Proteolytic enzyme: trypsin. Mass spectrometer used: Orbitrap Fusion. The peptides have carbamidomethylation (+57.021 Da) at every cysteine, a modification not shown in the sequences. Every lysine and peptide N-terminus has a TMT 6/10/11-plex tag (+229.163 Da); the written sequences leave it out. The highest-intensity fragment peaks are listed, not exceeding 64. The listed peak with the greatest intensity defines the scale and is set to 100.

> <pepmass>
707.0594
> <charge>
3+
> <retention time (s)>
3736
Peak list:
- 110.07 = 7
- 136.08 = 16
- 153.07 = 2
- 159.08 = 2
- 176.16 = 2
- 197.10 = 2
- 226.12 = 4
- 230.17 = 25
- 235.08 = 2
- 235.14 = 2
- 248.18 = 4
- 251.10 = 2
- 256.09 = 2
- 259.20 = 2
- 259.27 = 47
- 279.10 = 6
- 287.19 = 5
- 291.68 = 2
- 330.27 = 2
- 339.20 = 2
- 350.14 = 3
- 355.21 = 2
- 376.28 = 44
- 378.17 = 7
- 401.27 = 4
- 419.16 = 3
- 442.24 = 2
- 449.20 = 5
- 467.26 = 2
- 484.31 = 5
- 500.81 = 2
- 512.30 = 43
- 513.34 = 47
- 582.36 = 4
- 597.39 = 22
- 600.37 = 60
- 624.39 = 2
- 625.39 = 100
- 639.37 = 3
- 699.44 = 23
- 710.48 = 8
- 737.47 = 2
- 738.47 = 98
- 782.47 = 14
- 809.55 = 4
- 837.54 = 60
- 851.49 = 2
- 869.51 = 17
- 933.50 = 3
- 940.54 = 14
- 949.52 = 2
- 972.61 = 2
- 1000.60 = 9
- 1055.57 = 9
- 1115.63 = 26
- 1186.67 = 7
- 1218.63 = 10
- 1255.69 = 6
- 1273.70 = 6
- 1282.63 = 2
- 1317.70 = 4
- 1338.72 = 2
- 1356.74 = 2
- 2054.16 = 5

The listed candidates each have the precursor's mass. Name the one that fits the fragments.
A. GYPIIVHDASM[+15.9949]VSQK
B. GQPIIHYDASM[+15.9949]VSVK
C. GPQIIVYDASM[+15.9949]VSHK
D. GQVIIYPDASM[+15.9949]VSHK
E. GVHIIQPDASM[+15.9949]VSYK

GPQIIVYDASM[+15.9949]VSHK, option C.

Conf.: confident, 99%
Peak identities:
* 110.07 = imm(H)
* 136.08 = imm(Y)
* 159.08 = internal-AS
* 226.12 = internal-PQ
* 230.17 = intact tag
* 235.08 = internal-SM[+15.9949]
* 251.10 = internal-YD-CO
* 259.20 = a1
* 279.10 = internal-YD
* 287.19 = b1
* 291.68 = y3-H2O++
* 339.20 = internal-PQI
* 350.14 = internal-YDA
* 376.28 = y1
* 378.17 = internal-VYD
* 449.20 = internal-VYDA
* 467.26 = y6++
* 484.31 = a3
* 512.30 = b3
* 513.34 = y2
* 582.36 = y3-H2O
* 597.39 = a4
* 600.37 = y3
* 625.39 = b4
* 699.44 = y4
* 710.48 = a5
* 738.47 = b5
* 782.47 = y5-CH4SO
* 809.55 = a6
* 837.54 = b6
* 869.51 = y6-CH4SO
* 933.50 = y6
* 940.54 = y7-CH4SO
* 972.61 = a7
* 1000.60 = b7
* 1055.57 = y8-CH4SO
* 1115.63 = b8
* 1186.67 = b9
* 1218.63 = y9-CH4SO
* 1255.69 = b10-H2O
* 1273.70 = b10
* 1282.63 = y9
* 1317.70 = y10-CH4SO
* 1356.74 = b11-CH4SO